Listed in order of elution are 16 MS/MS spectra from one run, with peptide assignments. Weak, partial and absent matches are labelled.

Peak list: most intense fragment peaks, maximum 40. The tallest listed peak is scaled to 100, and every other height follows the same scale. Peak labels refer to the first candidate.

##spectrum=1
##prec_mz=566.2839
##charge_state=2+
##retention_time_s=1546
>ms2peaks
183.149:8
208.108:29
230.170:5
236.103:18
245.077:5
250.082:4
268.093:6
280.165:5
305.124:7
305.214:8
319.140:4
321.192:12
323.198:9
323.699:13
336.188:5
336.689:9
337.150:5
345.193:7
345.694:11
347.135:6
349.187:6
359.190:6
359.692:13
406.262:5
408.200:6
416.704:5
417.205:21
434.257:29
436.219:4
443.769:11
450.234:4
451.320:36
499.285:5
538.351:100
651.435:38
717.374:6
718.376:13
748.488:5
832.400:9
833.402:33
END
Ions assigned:
| m/z | ion |
|---|---|
| 451.320 | y1 |
| 538.351 | y2 |
| 651.435 | y3 |
| 748.488 | y4 |
| 305.214 | tag ion |
Putative IDs:
#1 [+42.0106]-SSS[+79.9663]PLSK[+304.2071] (65%)
#2 [+42.0106]-SS[+79.9663]SPLSK[+304.2071] (20%)
#3 [+42.0106]-S[+79.9663]SSPLSK[+304.2071] (10%)
These differ only in where the modification sits.

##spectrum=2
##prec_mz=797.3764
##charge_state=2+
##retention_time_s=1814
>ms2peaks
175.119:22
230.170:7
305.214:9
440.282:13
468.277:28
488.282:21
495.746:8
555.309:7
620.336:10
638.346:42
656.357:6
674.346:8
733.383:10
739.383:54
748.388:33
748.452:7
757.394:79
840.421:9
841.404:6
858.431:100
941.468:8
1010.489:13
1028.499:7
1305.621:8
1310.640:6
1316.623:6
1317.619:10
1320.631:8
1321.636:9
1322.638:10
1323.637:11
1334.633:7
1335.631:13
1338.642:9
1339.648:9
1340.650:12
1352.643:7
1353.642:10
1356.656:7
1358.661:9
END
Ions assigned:
| m/z | ion |
|---|---|
| 175.119 | y1 |
| 488.282 | y4 |
| 674.346 | y6 |
| 858.431 | y8 |
| 468.277 | b1 |
| 555.309 | b2 |
| 840.421 | y8-H2O |
| 841.404 | y8-NH3 |
| 941.468 | y9-H3PO4 |
| 1028.499 | y10-H3PO4 |
| 638.346 | b3-H3PO4 |
| 440.282 | a1 |
| 748.388 | prec-H3PO4 2+ |
| 305.214 | tag ion |
Putative IDs:
#1 [+304.2071]-YST[+79.9663]PSGEALER (95%)

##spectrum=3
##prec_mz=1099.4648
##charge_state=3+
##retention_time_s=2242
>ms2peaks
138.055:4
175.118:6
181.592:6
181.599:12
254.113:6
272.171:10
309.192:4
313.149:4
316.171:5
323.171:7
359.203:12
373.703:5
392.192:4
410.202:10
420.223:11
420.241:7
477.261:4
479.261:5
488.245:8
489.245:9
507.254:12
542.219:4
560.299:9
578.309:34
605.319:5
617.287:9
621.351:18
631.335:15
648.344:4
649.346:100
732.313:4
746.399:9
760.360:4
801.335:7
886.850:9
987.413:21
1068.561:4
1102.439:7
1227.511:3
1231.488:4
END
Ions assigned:
| m/z | ion |
|---|---|
| 175.118 | y1 |
| 272.171 | y2 |
| 359.203 | y3 |
| 488.245 | y4 |
| 617.287 | y5 |
| 732.313 | y6 |
| 420.241 | b1 |
| 477.261 | b2 |
| 578.309 | b3 |
| 649.346 | b4 |
| 746.399 | b5 |
| 1068.561 | b8 |
| 801.335 | y7-H3PO4 |
| 987.413 | y8-H3PO4 |
| 1102.439 | y9-H3PO4 |
| 1231.488 | y10-H3PO4 |
| 886.850 | y16-H3PO4 2+ |
| 560.299 | b3-H2O |
| 631.335 | b4-H2O |
| 621.351 | a4 |
| 313.149 | int. PQS |
| 323.171 | int. PPQ |
| 410.202 | int. PPQS |
| 420.223 | int. PPPQ |
| 507.254 | int. PPPQS |
| 542.219 | int. PGSGQD |
Putative IDs:
#1 [+304.2071]-DGTAPPPQSPSSPGSGQDEDWS[+79.9663]DEESPR (99%)

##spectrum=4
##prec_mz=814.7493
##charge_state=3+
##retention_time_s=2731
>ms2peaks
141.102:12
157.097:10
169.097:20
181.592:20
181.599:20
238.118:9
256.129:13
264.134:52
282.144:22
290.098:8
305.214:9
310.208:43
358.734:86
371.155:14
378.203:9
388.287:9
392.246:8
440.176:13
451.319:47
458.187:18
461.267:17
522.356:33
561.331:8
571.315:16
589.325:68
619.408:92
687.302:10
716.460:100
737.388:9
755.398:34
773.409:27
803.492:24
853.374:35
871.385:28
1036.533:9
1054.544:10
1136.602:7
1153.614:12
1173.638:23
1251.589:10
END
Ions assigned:
| m/z | ion |
|---|---|
| 451.319 | y1 |
| 522.356 | y2 |
| 619.408 | y3 |
| 310.208 | y3 2+ |
| 716.460 | y4 |
| 358.734 | y4 2+ |
| 803.492 | y5 |
| 1173.638 | y9 |
| 392.246 | b1 |
| 687.302 | b3 |
| 871.385 | b5 |
| 461.267 | b2-H3PO4 |
| 589.325 | b3-H3PO4 |
| 773.409 | b5-H3PO4 |
| 853.374 | b5-H2O |
| 1251.589 | b9-H2O |
| 141.102 | int. PA-CO |
| 169.097 | int. PA |
| 238.118 | int. PAS-H2O |
| 256.129 | int. PAS |
| 264.134 | int. PSP-H2O |
| 282.144 | int. PSP |
| 290.098 | int. SDS |
| 371.155 | int. PASD |
| 458.187 | int. PASDS |
| 305.214 | tag ion |
Putative IDs:
#1 [+304.2071]-SS[+79.9663]QPSPTTVPASDSPPAK[+304.2071] (95%)

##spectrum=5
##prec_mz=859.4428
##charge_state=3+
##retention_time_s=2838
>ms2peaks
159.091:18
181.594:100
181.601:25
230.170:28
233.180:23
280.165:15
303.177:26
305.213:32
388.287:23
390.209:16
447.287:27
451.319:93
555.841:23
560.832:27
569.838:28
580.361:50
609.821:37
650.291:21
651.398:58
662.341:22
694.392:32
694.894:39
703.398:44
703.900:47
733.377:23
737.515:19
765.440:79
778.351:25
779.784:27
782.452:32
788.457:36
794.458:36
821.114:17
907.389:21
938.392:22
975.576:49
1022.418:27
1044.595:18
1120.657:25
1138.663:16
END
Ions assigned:
| m/z | ion |
|---|---|
| 451.319 | y1 |
| 580.361 | y2 |
| 651.398 | y3 |
| 765.440 | y4 |
| 975.576 | y6 |
| 737.515 | b1 |
| 1044.595 | y7-H3PO4 |
| 447.287 | b3-H3PO4 2+ |
| 1138.663 | b6-H3PO4 |
| 569.838 | b6-H3PO4 2+ |
| 609.821 | b6-H2O 2+ |
| 305.213 | tag ion |
Putative IDs:
#1 [+304.2071]-K[+304.2071]SS[+79.9663]TGSPTS[+79.9663]PINAEK[+304.2071] (50%)
#2 [+304.2071]-K[+304.2071]SSTGS[+79.9663]PTS[+79.9663]PINAEK[+304.2071] (20%)
#3 [+304.2071]-K[+304.2071]S[+79.9663]STGSPTS[+79.9663]PINAEK[+304.2071] (15%)
These differ only in where the modification sits.

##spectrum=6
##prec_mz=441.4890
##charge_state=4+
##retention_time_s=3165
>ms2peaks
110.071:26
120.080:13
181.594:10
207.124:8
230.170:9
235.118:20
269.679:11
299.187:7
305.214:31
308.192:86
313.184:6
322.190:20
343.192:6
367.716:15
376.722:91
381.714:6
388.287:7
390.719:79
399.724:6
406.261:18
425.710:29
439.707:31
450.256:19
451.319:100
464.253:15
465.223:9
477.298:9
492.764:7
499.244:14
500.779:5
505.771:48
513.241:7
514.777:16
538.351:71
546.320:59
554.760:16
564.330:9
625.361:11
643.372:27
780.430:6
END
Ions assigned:
| m/z | ion |
|---|---|
| 451.319 | y1 |
| 538.351 | y2 |
| 269.679 | y2 2+ |
| 406.261 | b1 |
| 477.298 | b2 |
| 439.707 | b5 2+ |
| 513.241 | b6 2+ |
| 546.320 | b3-H3PO4 |
| 643.372 | b4-H3PO4 |
| 780.430 | b5-H3PO4 |
| 390.719 | b5-H3PO4 2+ |
| 464.253 | b6-H3PO4 2+ |
| 514.777 | b7-H3PO4 2+ |
| 554.760 | b7-H2O 2+ |
| 207.124 | int. PH-CO |
| 235.118 | int. PH |
| 110.071 | imm(H) |
| 120.080 | imm(F) |
| 305.214 | tag ion |
Putative IDs:
#1 [+304.2071]-TAS[+79.9663]PHFTVSK[+304.2071] (99%)

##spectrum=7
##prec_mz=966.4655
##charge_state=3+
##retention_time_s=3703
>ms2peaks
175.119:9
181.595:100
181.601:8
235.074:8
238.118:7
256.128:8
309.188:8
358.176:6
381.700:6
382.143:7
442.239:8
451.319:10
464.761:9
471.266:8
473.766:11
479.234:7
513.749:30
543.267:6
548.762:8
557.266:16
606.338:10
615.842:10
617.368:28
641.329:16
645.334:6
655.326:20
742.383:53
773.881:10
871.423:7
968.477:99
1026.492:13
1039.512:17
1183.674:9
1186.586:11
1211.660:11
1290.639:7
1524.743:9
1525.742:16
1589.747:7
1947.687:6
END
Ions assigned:
| m/z | ion |
|---|---|
| 175.119 | y1 |
| 471.266 | y5 |
| 645.334 | y7 |
| 742.383 | y8 |
| 871.423 | y9 |
| 968.477 | y10 |
| 1039.512 | y11 |
| 1186.586 | y12 |
| 358.176 | b3 2+ |
| 1026.492 | b6 |
| 513.749 | b6 2+ |
| 557.266 | b7 2+ |
| 655.326 | b9 2+ |
| 1524.743 | y16-CH4SO |
| 617.368 | b3-H3PO4 |
| 309.188 | b3-H3PO4 2+ |
| 464.761 | b6-H3PO4 2+ |
| 1211.660 | b9-H3PO4 |
| 606.338 | b9-H3PO4 2+ |
| 773.881 | b12-H2O 2+ |
| 235.074 | int. SM[+15.9949] |
| 238.118 | int. PAS-H2O |
| 256.128 | int. PAS |
| 382.143 | int. SM[+15.9949]F |
| 1525.742 | y16-CH4SO 13C |
Putative IDs:
#1 [+304.2071]-SRS[+79.9663]PVDSPVPASM[+15.9949]FAPEPSSPGAAR (80%)
#2 [+304.2071]-S[+79.9663]RSPVDSPVPASM[+15.9949]FAPEPSSPGAAR (15%)
These differ only in where the modification sits.

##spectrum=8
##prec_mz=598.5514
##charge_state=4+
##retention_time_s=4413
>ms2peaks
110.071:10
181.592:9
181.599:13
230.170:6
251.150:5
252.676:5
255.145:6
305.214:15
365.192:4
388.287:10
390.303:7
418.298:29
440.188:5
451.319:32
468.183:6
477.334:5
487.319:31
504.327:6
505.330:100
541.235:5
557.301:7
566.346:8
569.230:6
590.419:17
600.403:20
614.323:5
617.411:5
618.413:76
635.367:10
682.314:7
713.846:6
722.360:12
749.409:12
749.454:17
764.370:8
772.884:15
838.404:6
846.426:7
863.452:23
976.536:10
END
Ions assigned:
| m/z | ion |
|---|---|
| 451.319 | y1 |
| 566.346 | y2 |
| 418.298 | b1 |
| 505.330 | b2 |
| 618.413 | b3 |
| 749.454 | b4 |
| 635.367 | y3-H3PO4 |
| 749.409 | y4-H3PO4 |
| 863.452 | y5-H3PO4 |
| 976.536 | y6-H3PO4 |
| 557.301 | y7-H3PO4 2+ |
| 614.323 | y8-H3PO4 2+ |
| 722.360 | y10-H3PO4 2+ |
| 772.884 | y11-H3PO4 2+ |
| 838.404 | y12-H3PO4 2+ |
| 487.319 | b2-H2O |
| 600.403 | b3-H2O |
| 390.303 | a1 |
| 477.334 | a2 |
| 590.419 | a3 |
| 251.150 | int. HL |
| 365.192 | int. NHL |
| 468.183 | int. SENH |
| 110.071 | imm(H) |
| 305.214 | tag ion |
Putative IDs:
#1 [+304.2071]-LSIMTSENHLNNS[+79.9663]DK[+304.2071] (99%)

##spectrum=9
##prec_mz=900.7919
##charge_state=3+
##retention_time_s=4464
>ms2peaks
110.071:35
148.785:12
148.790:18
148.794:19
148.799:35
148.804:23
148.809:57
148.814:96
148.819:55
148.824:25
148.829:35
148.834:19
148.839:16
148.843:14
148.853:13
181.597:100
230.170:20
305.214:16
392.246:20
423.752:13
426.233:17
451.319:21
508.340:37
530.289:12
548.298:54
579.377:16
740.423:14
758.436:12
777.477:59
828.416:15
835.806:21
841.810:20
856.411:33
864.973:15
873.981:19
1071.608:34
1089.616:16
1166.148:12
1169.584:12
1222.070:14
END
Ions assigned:
| m/z | ion |
|---|---|
| 451.319 | y1 |
| 508.340 | y2 |
| 579.377 | y3 |
| 777.477 | y5 |
| 1169.584 | y8 |
| 392.246 | b1 |
| 856.411 | b5 |
| 423.752 | y6-H3PO4 2+ |
| 1071.608 | y8-H3PO4 |
| 548.298 | b3-H3PO4 |
| 758.436 | b5-H3PO4 |
| 828.416 | a5 |
| 426.233 | int. PTVQ |
| 110.071 | imm(H) |
| 305.214 | tag ion |
Putative IDs:
#1 [+304.2071]-SSS[+79.9663]PLPTVQLHPQS[+79.9663]PTAGK[+304.2071] (85%)
#2 [+304.2071]-SS[+79.9663]SPLPTVQLHPQS[+79.9663]PTAGK[+304.2071] (10%)
These differ only in where the modification sits.

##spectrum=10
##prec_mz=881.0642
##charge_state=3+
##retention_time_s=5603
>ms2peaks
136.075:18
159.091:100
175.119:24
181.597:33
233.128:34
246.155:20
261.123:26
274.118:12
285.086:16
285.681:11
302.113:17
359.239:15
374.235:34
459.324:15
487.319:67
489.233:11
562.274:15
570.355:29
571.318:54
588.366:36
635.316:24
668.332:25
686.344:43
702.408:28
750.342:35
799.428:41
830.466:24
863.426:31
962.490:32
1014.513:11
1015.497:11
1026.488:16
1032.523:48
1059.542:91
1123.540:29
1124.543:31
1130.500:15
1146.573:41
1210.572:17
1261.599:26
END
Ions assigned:
| m/z | ion |
|---|---|
| 175.119 | y1 |
| 246.155 | y2 |
| 359.239 | y3 |
| 635.316 | y5 |
| 750.342 | y6 |
| 863.426 | y7 |
| 1026.488 | y8 |
| 1123.540 | y9 |
| 562.274 | y9 2+ |
| 1210.572 | y10 |
| 686.344 | b3 |
| 1130.500 | b7 |
| 571.318 | y5-CH4SO |
| 799.428 | y7-CH4SO |
| 962.490 | y8-CH4SO |
| 1059.542 | y9-CH4SO |
| 1146.573 | y10-CH4SO |
| 1261.599 | y11-CH4SO |
| 487.319 | b2-H3PO4 |
| 588.366 | b3-H3PO4 |
| 668.332 | b3-H2O |
| 702.408 | b4-H3PO4 |
| 830.466 | b5-H3PO4 |
| 1032.523 | b7-H3PO4 |
| 233.128 | int. PY-CO |
| 261.123 | int. PY |
| 274.118 | int. DW-CO |
| 302.113 | int. DW |
| 489.233 | int. PYLD |
| 136.075 | imm(Y) |
| 159.091 | imm(W) |
| 1124.543 | y9 13C |
Putative IDs:
#1 [+304.2071]-S[+79.9663]LTNQSDWDSPYLDM[+15.9949]ELAR (99%)

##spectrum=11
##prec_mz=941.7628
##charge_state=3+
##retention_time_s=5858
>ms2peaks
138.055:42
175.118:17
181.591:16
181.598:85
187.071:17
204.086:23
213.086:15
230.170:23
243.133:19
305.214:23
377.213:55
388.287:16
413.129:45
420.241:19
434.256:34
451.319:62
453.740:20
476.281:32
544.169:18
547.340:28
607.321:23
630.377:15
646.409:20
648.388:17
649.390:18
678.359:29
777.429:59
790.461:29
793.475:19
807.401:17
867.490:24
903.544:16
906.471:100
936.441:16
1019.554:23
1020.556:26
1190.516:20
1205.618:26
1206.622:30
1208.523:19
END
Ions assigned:
| m/z | ion |
|---|---|
| 175.118 | y1 |
| 377.213 | y3 |
| 476.281 | y4 |
| 607.321 | y5 |
| 678.359 | y6 |
| 807.401 | y7 |
| 936.441 | y8 |
| 434.256 | b1 |
| 547.340 | b2 |
| 648.388 | b3 |
| 777.429 | b4 |
| 906.471 | b5 |
| 1019.554 | b6 |
| 1205.618 | b8 |
| 630.377 | b3-H2O |
| 187.071 | int. GE |
| 243.133 | int. EL |
| 305.214 | tag ion |
| 1020.556 | b6 13C |
| 1206.622 | b8 13C |
Putative IDs:
#1 [+304.2071]-ELTEELGELEASS[+79.9663]DEEAMVTTR (50%)
#2 [+304.2071]-ELTEELGELEAS[+79.9663]SDEEAMVTTR (50%)
These differ only in where the modification sits.

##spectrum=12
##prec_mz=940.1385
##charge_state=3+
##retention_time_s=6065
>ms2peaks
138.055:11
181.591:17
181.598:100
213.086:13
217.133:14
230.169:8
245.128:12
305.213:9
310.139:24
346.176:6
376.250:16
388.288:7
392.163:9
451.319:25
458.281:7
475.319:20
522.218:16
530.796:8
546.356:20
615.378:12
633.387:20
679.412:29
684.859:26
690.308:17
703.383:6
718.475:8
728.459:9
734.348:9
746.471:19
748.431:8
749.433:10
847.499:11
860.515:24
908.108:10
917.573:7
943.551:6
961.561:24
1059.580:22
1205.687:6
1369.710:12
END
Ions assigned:
| m/z | ion |
|---|---|
| 451.319 | y1 |
| 679.412 | y3 |
| 376.250 | b1 |
| 475.319 | b2 |
| 546.356 | b3 |
| 633.387 | b4 |
| 746.471 | b5 |
| 860.515 | b6 |
| 961.561 | b7 |
| 1205.687 | b9 |
| 748.431 | y4-H3PO4 |
| 847.499 | y5-H3PO4 |
| 1059.580 | y7-H3PO4 |
| 684.859 | y10-H3PO4 2+ |
| 615.378 | b4-H2O |
| 728.459 | b5-H2O |
| 943.551 | b7-H2O |
| 718.475 | a5 |
| 213.086 | int. PD |
| 217.133 | int. PF-CO |
| 245.128 | int. PF |
| 310.139 | int. PPD |
| 346.176 | int. TPF |
| 392.163 | int. PFM[+15.9949] |
| 522.218 | int. PPDPD |
| 305.213 | tag ion |
Putative IDs:
#1 [+304.2071]-AVASLNTPFM[+15.9949]PPDPDVS[+79.9663]PMK[+304.2071] (99%)

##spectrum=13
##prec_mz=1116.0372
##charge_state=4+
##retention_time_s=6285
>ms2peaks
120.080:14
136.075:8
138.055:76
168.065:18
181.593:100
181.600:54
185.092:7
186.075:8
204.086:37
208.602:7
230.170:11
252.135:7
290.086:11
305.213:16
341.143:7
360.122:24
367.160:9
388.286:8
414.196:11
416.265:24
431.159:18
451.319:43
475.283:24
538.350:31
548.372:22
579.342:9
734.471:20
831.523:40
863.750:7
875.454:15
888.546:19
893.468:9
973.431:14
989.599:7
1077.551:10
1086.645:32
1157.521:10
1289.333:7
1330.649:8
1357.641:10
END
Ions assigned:
| m/z | ion |
|---|---|
| 451.319 | y1 |
| 538.350 | y2 |
| 734.471 | y4 |
| 831.523 | y5 |
| 416.265 | y5 2+ |
| 888.546 | y6 |
| 989.599 | y7 |
| 1086.645 | y8 |
| 579.342 | y9 2+ |
| 475.283 | b2-H3PO4 |
| 893.468 | b6-H3PO4 |
| 973.431 | b6-H2O |
| 1077.551 | b8-H3PO4 |
| 1157.521 | b8-H2O |
| 252.135 | int. PPG |
| 360.122 | int. PM[+15.9949]D |
| 414.196 | int. PSTQ |
| 431.159 | int. PM[+15.9949]DA |
| 120.080 | imm(F) |
| 305.213 | tag ion |
Putative IDs:
#1 [+304.2071]-TS[+79.9663]PSSFPSPSTQPPGPSWTATFDTVPM[+15.9949]DAPTGPPVSK[+304.2071] (70%)
#2 [+304.2071]-TSPS[+79.9663]SFPSPSTQPPGPSWTATFDTVPM[+15.9949]DAPTGPPVSK[+304.2071] (10%)
#3 [+304.2071]-T[+79.9663]SPSSFPSPSTQPPGPSWTATFDTVPM[+15.9949]DAPTGPPVSK[+304.2071] (5%)
These differ only in where the modification sits.

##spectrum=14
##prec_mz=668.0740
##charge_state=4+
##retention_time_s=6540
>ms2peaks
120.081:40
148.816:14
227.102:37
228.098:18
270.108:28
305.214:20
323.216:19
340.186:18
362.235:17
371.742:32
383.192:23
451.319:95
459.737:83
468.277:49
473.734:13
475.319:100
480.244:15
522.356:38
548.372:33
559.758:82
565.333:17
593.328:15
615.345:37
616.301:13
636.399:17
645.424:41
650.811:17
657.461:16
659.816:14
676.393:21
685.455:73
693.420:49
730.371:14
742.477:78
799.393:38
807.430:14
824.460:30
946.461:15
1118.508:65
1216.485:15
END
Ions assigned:
| m/z | ion |
|---|---|
| 451.319 | y1 |
| 522.356 | y2 |
| 636.399 | y3 |
| 693.420 | y4 |
| 824.460 | y5 |
| 468.277 | b1 |
| 615.345 | b2 |
| 730.371 | b3 |
| 1216.485 | b7 |
| 676.393 | y4-NH3 |
| 807.430 | y5-NH3 |
| 799.393 | b4-H3PO4 |
| 946.461 | b5-H3PO4 |
| 1118.508 | b7-H3PO4 |
| 120.081 | imm(F) |
| 305.214 | tag ion |
Putative IDs:
#1 [+304.2071]-YFDS[+79.9663]FGDLSSASAIMGNAK[+304.2071] (99%)

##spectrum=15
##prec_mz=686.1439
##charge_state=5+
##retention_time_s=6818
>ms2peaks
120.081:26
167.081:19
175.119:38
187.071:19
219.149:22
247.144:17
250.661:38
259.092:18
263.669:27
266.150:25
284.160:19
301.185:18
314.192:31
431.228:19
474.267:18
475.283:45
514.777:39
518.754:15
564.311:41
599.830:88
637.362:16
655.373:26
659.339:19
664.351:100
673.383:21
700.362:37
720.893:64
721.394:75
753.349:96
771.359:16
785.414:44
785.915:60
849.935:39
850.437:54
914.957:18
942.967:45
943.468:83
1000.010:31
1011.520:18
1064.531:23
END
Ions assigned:
| m/z | ion |
|---|---|
| 175.119 | y1 |
| 474.267 | y4 |
| 700.362 | y6 |
| 514.777 | y9 2+ |
| 564.311 | y10 2+ |
| 599.830 | y11 2+ |
| 664.351 | y12 2+ |
| 720.893 | y13 2+ |
| 785.414 | y14 2+ |
| 849.935 | y15 2+ |
| 942.967 | y17 2+ |
| 771.359 | b4 |
| 1011.520 | y9-NH3 |
| 475.283 | b2-H3PO4 |
| 673.383 | b4-H3PO4 |
| 753.349 | b4-H2O |
| 187.071 | int. GE |
| 219.149 | int. VF-CO |
| 247.144 | int. VF |
| 259.092 | int. EE |
| 266.150 | int. PSV-H2O |
| 284.160 | int. PSV |
| 431.228 | int. PSVF |
| 659.339 | int. PSVFVE |
| 120.081 | imm(F) |
| 721.394 | y13 2+ 13C |
| 785.915 | y14 2+ 13C |
| 850.437 | y15 2+ 13C |
| 943.468 | y17 2+ 13C |
Putative IDs:
#1 [+304.2071]-TS[+79.9663]PTPSVFVELGEEELEAVTARPEAVER (70%)
#2 [+304.2071]-T[+79.9663]SPTPSVFVELGEEELEAVTARPEAVER (15%)
These differ only in where the modification sits.

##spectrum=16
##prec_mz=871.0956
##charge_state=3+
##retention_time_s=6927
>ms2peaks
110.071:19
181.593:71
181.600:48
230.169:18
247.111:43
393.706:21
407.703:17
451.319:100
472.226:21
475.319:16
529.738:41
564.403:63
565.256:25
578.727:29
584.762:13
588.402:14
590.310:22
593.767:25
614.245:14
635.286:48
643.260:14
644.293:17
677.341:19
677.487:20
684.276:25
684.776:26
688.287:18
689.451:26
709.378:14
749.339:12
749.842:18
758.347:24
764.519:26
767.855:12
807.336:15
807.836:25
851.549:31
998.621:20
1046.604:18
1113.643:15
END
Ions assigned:
| m/z | ion |
|---|---|
| 451.319 | y1 |
| 564.403 | y2 |
| 677.487 | y3 |
| 764.519 | y4 |
| 851.549 | y5 |
| 998.621 | y6 |
| 1113.643 | y7 |
| 688.287 | b3 |
| 578.727 | b7 2+ |
| 614.245 | b8 2+ |
| 807.336 | b12 2+ |
| 590.310 | b3-H3PO4 |
| 677.341 | b4-H3PO4 |
| 407.703 | b5-H3PO4 2+ |
| 472.226 | b6-H3PO4 2+ |
| 529.738 | b7-H3PO4 2+ |
| 565.256 | b8-H3PO4 2+ |
| 593.767 | b9-H3PO4 2+ |
| 644.293 | b10-H3PO4 2+ |
| 684.276 | b10-H2O 2+ |
| 758.347 | b12-H3PO4 2+ |
| 110.071 | imm(H) |
| 684.776 | b10-H2O 2+ 13C |
| 807.836 | b12 2+ 13C |
Putative IDs:
#1 [+304.2071]-T[+79.9663]SDSHEDAGTLDFSSLLK[+304.2071] (70%)
#2 [+304.2071]-TS[+79.9663]DSHEDAGTLDFSSLLK[+304.2071] (25%)
These differ only in where the modification sits.

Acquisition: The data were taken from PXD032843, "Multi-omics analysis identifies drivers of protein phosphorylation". The biological material was derived from Mus musculus. The study asks which genetic factors drive protein phosphorylation across genetically diverse mice. Heart, kidney and liver from one male and one female mouse of each of 58 Collaborative Cross strains were profiled for proteins, phosphopeptides and transcripts. Phosphorylation QTL were mapped and mediation analysis identified kinases and other regulators. Each run is a TMT multiplex of many mice. Recorded for this sample: strain: Collaborative Cross strains (mixed in multiplex); material: heart; treatment: fasted 6 hours; extract: Fe-NTA phosphopeptide enrichment; multiplexed samples: male and female mice of 58 Collaborative Cross strains plus pooled reference. Digest: trypsin. Note that fragmentation was by HCD.